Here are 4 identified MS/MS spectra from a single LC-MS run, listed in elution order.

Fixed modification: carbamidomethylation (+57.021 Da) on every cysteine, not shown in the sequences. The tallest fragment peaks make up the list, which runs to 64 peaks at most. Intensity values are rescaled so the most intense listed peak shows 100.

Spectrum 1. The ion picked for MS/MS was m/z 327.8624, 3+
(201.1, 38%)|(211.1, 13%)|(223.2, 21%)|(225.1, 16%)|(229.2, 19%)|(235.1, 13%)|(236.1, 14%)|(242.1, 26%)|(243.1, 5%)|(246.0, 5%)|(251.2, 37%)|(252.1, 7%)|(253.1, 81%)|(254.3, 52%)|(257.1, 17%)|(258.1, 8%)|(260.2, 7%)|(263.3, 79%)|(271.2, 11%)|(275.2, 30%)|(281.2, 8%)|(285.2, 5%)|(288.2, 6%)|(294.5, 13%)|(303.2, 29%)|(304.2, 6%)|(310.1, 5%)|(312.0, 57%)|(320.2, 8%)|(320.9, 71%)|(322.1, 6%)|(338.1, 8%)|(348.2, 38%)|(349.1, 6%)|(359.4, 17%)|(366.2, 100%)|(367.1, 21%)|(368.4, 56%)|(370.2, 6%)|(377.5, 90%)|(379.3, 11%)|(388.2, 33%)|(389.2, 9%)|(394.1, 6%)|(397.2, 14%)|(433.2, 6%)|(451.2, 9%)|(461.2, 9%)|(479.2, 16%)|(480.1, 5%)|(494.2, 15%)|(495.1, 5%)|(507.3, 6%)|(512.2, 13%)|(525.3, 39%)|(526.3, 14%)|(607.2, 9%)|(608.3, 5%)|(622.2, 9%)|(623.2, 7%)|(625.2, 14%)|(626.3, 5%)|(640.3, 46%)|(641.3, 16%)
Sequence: EVLDHLKK
Probability correct: 0.99
Explained intensity: 38%
Stretches of unproven order: E1-V2
Annotation:
(201.1, 38%) [a2]|(211.1, 13%) [b2-H2O]|(223.2, 21%) [unknown]|(225.1, 16%) [unknown]|(229.2, 19%) [b4^2 or b2]|(235.1, 13%) [unknown]|(236.1, 14%) [unknown]|(242.1, 26%) [unknown]|(243.1, 5%) [unknown]|(246.0, 5%) [unknown]|(251.2, 37%) [unknown]|(252.1, 7%) [unknown]|(253.1, 81%) [unknown]|(254.3, 52%) [unknown]|(257.1, 17%) [y2-H2O]|(258.1, 8%) [unknown]|(260.2, 7%) [unknown]|(263.3, 79%) [y4^2]|(271.2, 11%) [unknown]|(275.2, 30%) [y2]|(281.2, 8%) [unknown]|(285.2, 5%) [unknown]|(288.2, 6%) [unknown]|(294.5, 13%) [unknown]|(303.2, 29%) [unknown]|(304.2, 6%) [unknown]|(310.1, 5%) [unknown]|(312.0, 57%) [unknown]|(320.2, 8%) [unknown]|(320.9, 71%) [y5^2]|(322.1, 6%) [unknown]|(338.1, 8%) [unknown]|(348.2, 38%) [unknown]|(349.1, 6%) [unknown]|(359.4, 17%) [unknown]|(366.2, 100%) [unknown]|(367.1, 21%) [unknown]|(368.4, 56%) [unknown]|(370.2, 6%) [y3-H2O]|(377.5, 90%) [y6^2]|(379.3, 11%) [unknown]|(388.2, 33%) [y3]|(389.2, 9%) [y3+i]|(394.1, 6%) [unknown]|(397.2, 14%) [unknown]|(433.2, 6%) [unknown]|(451.2, 9%) [unknown]|(461.2, 9%) [unknown]|(479.2, 16%) [unknown]|(480.1, 5%) [unknown]|(494.2, 15%) [unknown]|(495.1, 5%) [unknown]|(507.3, 6%) [unknown]|(512.2, 13%) [unknown]|(525.3, 39%) [y4]|(526.3, 14%) [y4+i]|(607.2, 9%) [unknown]|(608.3, 5%) [unknown]|(622.2, 9%) [unknown]|(623.2, 7%) [unknown]|(625.2, 14%) [unknown]|(626.3, 5%) [unknown]|(640.3, 46%) [y5]|(641.3, 16%) [y5+i]

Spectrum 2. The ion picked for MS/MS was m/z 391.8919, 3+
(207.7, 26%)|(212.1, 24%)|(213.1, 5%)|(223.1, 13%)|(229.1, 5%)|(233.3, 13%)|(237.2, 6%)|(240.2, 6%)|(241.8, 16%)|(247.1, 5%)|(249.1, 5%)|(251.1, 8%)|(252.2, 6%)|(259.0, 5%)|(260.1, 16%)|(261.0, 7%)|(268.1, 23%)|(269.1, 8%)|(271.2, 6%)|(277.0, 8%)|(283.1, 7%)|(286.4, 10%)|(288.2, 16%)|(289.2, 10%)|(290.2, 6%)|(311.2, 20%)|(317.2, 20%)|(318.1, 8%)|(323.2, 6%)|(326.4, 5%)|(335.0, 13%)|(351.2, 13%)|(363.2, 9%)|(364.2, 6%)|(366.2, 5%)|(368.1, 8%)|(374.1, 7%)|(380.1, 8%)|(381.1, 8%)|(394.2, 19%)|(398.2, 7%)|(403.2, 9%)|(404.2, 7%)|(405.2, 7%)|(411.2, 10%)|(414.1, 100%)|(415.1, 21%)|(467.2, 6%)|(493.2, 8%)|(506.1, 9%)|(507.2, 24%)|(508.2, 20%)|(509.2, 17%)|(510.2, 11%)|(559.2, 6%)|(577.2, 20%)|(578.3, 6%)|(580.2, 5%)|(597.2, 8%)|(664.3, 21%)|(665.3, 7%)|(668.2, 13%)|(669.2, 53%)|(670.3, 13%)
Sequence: AKPNVSYPGLK
Probability correct: 0.99
Explained intensity: 31%
Stretches of unproven order: A1-N4, L10-K11
Annotation:
(207.7, 26%) [y4^2]|(212.1, 24%) [unknown]|(213.1, 5%) [unknown]|(223.1, 13%) [unknown]|(229.1, 5%) [unknown]|(233.3, 13%) [unknown]|(237.2, 6%) [unknown]|(240.2, 6%) [unknown]|(241.8, 16%) [unknown]|(247.1, 5%) [unknown]|(249.1, 5%) [unknown]|(251.1, 8%) [unknown]|(252.2, 6%) [unknown]|(259.0, 5%) [unknown]|(260.1, 16%) [y2]|(261.0, 7%) [unknown]|(268.1, 23%) [unknown]|(269.1, 8%) [unknown]|(271.2, 6%) [unknown]|(277.0, 8%) [unknown]|(283.1, 7%) [unknown]|(286.4, 10%) [unknown]|(288.2, 16%) [unknown]|(289.2, 10%) [unknown]|(290.2, 6%) [unknown]|(311.2, 20%) [unknown]|(317.2, 20%) [y3]|(318.1, 8%) [unknown]|(323.2, 6%) [unknown]|(326.4, 5%) [unknown]|(335.0, 13%) [unknown]|(351.2, 13%) [unknown]|(363.2, 9%) [unknown]|(364.2, 6%) [unknown]|(366.2, 5%) [unknown]|(368.1, 8%) [unknown]|(374.1, 7%) [unknown]|(380.1, 8%) [unknown]|(381.1, 8%) [unknown]|(394.2, 19%) [unknown]|(398.2, 7%) [unknown]|(403.2, 9%) [unknown]|(404.2, 7%) [unknown]|(405.2, 7%) [unknown]|(411.2, 10%) [b4]|(414.1, 100%) [y4]|(415.1, 21%) [y4+i]|(467.2, 6%) [unknown]|(493.2, 8%) [unknown]|(506.1, 9%) [unknown]|(507.2, 24%) [unknown]|(508.2, 20%) [unknown]|(509.2, 17%) [unknown]|(510.2, 11%) [unknown]|(559.2, 6%) [unknown]|(577.2, 20%) [y5]|(578.3, 6%) [y5+i]|(580.2, 5%) [unknown]|(597.2, 8%) [b6]|(664.3, 21%) [y6]|(665.3, 7%) [y6+i]|(668.2, 13%) [unknown]|(669.2, 53%) [unknown]|(670.3, 13%) [unknown]

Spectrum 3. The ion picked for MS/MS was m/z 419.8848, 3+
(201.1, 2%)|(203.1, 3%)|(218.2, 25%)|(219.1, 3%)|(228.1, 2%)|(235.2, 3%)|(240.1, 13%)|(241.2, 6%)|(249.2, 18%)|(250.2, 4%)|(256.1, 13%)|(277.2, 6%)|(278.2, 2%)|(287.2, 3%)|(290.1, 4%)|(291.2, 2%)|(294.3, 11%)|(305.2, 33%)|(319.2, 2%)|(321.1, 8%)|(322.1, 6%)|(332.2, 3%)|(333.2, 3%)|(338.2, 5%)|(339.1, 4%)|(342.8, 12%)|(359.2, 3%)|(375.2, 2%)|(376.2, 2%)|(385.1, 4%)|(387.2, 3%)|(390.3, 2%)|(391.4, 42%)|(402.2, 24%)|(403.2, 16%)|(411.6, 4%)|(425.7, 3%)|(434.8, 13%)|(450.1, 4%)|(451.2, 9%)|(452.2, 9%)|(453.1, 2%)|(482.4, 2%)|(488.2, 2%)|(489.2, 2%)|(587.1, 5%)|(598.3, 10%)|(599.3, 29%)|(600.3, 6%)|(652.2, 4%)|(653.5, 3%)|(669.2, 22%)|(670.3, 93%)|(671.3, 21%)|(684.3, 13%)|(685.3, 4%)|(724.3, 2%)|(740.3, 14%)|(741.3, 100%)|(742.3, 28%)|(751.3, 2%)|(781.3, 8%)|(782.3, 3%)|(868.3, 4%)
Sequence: IYLSPPHMSGR
Probability correct: 0.99
Explained intensity: 21%
Stretches of unproven order: I1-Y2, S9-R11
Annotation:
(201.1, 2%) [unknown]|(203.1, 3%) [unknown]|(218.2, 25%) [unknown]|(219.1, 3%) [unknown]|(228.1, 2%) [unknown]|(235.2, 3%) [unknown]|(240.1, 13%) [unknown]|(241.2, 6%) [unknown]|(249.2, 18%) [a2]|(250.2, 4%) [unknown]|(256.1, 13%) [unknown]|(277.2, 6%) [b2]|(278.2, 2%) [unknown]|(287.2, 3%) [unknown]|(290.1, 4%) [unknown]|(291.2, 2%) [unknown]|(294.3, 11%) [y5^2]|(305.2, 33%) [unknown]|(319.2, 2%) [y3]|(321.1, 8%) [unknown]|(322.1, 6%) [unknown]|(332.2, 3%) [unknown]|(333.2, 3%) [unknown]|(338.2, 5%) [unknown]|(339.1, 4%) [unknown]|(342.8, 12%) [y6^2]|(359.2, 3%) [unknown]|(375.2, 2%) [unknown]|(376.2, 2%) [unknown]|(385.1, 4%) [unknown]|(387.2, 3%) [unknown]|(390.3, 2%) [b3]|(391.4, 42%) [y7^2]|(402.2, 24%) [unknown]|(403.2, 16%) [unknown]|(411.6, 4%) [unknown]|(425.7, 3%) [unknown]|(434.8, 13%) [y8^2]|(450.1, 4%) [y4]|(451.2, 9%) [unknown]|(452.2, 9%) [unknown]|(453.1, 2%) [unknown]|(482.4, 2%) [unknown]|(488.2, 2%) [unknown]|(489.2, 2%) [unknown]|(587.1, 5%) [y5]|(598.3, 10%) [unknown]|(599.3, 29%) [unknown]|(600.3, 6%) [unknown]|(652.2, 4%) [unknown]|(653.5, 3%) [unknown]|(669.2, 22%) [unknown]|(670.3, 93%) [unknown]|(671.3, 21%) [unknown]|(684.3, 13%) [y6]|(685.3, 4%) [y6+i]|(724.3, 2%) [unknown]|(740.3, 14%) [unknown]|(741.3, 100%) [unknown]|(742.3, 28%) [unknown]|(751.3, 2%) [unknown]|(781.3, 8%) [y7]|(782.3, 3%) [y7+i]|(868.3, 4%) [y8]

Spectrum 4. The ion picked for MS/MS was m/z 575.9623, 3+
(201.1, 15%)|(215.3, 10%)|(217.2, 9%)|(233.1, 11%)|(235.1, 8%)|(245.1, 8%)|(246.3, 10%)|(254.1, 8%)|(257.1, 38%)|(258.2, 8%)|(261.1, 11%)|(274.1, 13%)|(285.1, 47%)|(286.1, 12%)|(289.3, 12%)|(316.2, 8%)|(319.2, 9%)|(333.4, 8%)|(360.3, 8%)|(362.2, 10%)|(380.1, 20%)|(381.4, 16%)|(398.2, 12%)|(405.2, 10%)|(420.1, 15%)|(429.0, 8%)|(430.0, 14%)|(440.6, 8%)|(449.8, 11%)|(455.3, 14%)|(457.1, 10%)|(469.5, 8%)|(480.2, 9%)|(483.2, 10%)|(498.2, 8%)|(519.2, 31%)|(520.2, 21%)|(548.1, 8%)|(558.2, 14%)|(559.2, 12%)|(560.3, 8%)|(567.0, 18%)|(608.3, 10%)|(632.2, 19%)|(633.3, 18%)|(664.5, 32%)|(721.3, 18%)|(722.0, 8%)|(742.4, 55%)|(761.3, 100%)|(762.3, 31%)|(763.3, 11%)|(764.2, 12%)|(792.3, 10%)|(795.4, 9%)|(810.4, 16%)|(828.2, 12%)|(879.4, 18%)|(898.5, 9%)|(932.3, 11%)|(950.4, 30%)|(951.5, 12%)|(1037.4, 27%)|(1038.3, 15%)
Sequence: HFIIESTHPSPFSAR
Probability correct: 0.99
Explained intensity: 40%
Stretches of unproven order: E5-T7, A14-R15
Annotation:
(201.1, 15%) [unknown]|(215.3, 10%) [unknown]|(217.2, 9%) [unknown]|(233.1, 11%) [unknown]|(235.1, 8%) [unknown]|(245.1, 8%) [unknown]|(246.3, 10%) [y2]|(254.1, 8%) [unknown]|(257.1, 38%) [a2]|(258.2, 8%) [unknown]|(261.1, 11%) [unknown]|(274.1, 13%) [unknown]|(285.1, 47%) [b2]|(286.1, 12%) [unknown]|(289.3, 12%) [y5^2]|(316.2, 8%) [y3-NH3]|(319.2, 9%) [unknown]|(333.4, 8%) [y3]|(360.3, 8%) [unknown]|(362.2, 10%) [unknown]|(380.1, 20%) [b3-H2O]|(381.4, 16%) [unknown]|(398.2, 12%) [b3]|(405.2, 10%) [unknown]|(420.1, 15%) [unknown]|(429.0, 8%) [unknown]|(430.0, 14%) [unknown]|(440.6, 8%) [y8-H2O^2]|(449.8, 11%) [y8^2]|(455.3, 14%) [unknown]|(457.1, 10%) [unknown]|(469.5, 8%) [unknown]|(480.2, 9%) [y4]|(483.2, 10%) [b8^2 or a4]|(498.2, 8%) [unknown]|(519.2, 31%) [unknown]|(520.2, 21%) [unknown]|(548.1, 8%) [unknown]|(558.2, 14%) [unknown]|(559.2, 12%) [unknown]|(560.3, 8%) [unknown]|(567.0, 18%) [unknown]|(608.3, 10%) [y11^2]|(632.2, 19%) [unknown]|(633.3, 18%) [unknown]|(664.5, 32%) [y6]|(721.3, 18%) [y13^2]|(722.0, 8%) [unknown]|(742.4, 55%) [unknown]|(761.3, 100%) [y7]|(762.3, 31%) [y7+i]|(763.3, 11%) [unknown]|(764.2, 12%) [unknown]|(792.3, 10%) [unknown]|(795.4, 9%) [y14^2]|(810.4, 16%) [unknown]|(828.2, 12%) [b7]|(879.4, 18%) [unknown]|(898.5, 9%) [y8]|(932.3, 11%) [unknown]|(950.4, 30%) [unknown]|(951.5, 12%) [unknown]|(1037.4, 27%) [unknown]|(1038.3, 15%) [unknown]

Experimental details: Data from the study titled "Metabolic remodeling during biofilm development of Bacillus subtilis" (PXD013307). Sample organism: Bacillus subtilis subsp. subtilis NCIB 3610 = ATCC 6051 = DSM 10. Sample details: strain: NCIB 3610; material: pellicle biofilm cells; time: 28 h. The proteins were cleaved with trypsin. Fragmented using HCD. Fragments were measured at unit resolution, so match them within 0.5 m/z.